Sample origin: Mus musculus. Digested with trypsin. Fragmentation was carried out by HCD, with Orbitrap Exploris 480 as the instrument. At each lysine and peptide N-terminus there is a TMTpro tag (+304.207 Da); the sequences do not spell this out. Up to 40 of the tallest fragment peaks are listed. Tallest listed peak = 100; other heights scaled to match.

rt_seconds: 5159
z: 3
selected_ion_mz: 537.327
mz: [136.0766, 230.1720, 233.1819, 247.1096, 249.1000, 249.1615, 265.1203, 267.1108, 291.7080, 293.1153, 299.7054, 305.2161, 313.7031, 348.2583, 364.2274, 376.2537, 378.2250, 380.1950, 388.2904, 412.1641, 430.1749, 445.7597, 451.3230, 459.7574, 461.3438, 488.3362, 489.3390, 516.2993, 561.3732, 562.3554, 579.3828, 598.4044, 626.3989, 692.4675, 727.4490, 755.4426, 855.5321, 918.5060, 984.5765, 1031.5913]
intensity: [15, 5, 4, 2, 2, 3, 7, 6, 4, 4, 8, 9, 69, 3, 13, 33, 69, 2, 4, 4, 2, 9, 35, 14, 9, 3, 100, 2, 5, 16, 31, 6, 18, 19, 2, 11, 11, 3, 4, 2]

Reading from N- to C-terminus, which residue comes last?
Lysine (K)

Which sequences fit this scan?
AIHEYLQK
Estimated confidence: very strong, 99%
Lower-ranked matches: n/a

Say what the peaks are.
y1 at 451.3230, y2 at 579.3828, y3 at 692.4675, y4 at 855.5321, y5 at 984.5765, b1 at 376.2537, b2 at 489.3390, b3 at 626.3989, b3^2+ at 313.7031, b4 at 755.4426, b4^2+ at 378.2250, b5 at 918.5060, b5^2+ at 459.7574, b6 at 1031.5913, b6^2+ at 516.2993, y2-18 at 561.3732, y2-17 at 562.3554, a1 at 348.2583, a2 at 461.3438, a3 at 598.4044, a4 at 727.4490, int HE-18 at 249.1000, int EY-28 at 265.1203, int HE at 267.1108, int EY at 293.1153, int IHE at 380.1950, int HEY-18 at 412.1641, int HEY at 430.1749, immonium Y at 136.0766, intact tag at 305.2161

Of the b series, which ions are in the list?
b1, b2, b3, b4, b5 and b6.